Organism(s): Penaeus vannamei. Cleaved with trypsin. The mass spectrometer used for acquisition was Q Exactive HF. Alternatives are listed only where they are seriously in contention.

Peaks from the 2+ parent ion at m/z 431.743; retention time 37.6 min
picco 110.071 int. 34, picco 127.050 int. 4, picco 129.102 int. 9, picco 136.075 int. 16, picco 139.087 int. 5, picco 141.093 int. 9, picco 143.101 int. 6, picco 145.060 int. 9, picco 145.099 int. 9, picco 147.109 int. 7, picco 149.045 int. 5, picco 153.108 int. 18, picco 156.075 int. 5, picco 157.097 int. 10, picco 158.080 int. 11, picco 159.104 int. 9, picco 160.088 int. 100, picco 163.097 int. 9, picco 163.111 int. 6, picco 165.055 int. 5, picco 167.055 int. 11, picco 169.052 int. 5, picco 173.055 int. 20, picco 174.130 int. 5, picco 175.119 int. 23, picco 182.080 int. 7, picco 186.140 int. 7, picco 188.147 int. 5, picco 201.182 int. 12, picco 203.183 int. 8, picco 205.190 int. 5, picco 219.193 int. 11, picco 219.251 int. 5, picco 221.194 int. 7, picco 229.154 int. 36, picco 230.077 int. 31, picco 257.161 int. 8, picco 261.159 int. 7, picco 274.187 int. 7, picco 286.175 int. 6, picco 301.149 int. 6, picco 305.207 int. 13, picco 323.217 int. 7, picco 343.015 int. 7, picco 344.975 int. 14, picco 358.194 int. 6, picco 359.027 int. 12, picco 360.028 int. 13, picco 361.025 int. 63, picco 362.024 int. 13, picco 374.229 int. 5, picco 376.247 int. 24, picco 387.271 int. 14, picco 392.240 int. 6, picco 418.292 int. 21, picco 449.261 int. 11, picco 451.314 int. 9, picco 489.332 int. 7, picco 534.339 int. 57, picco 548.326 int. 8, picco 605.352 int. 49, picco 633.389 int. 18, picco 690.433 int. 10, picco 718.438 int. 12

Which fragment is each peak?
y1 +R	175.119
y2 +V	274.187
y3 +L	387.271
y4 +F	534.339
y6 +GV	690.433
y7++ +G	374.229
b2 +DG	173.055
b3 +G	230.077
y2-NH3	257.161
a2	145.060

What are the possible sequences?
DGGVFLVR
Certainty: very strong

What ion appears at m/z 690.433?
m/z 690.433 represents y6, namely the last 6 residues (GVFLVR), charge 1+.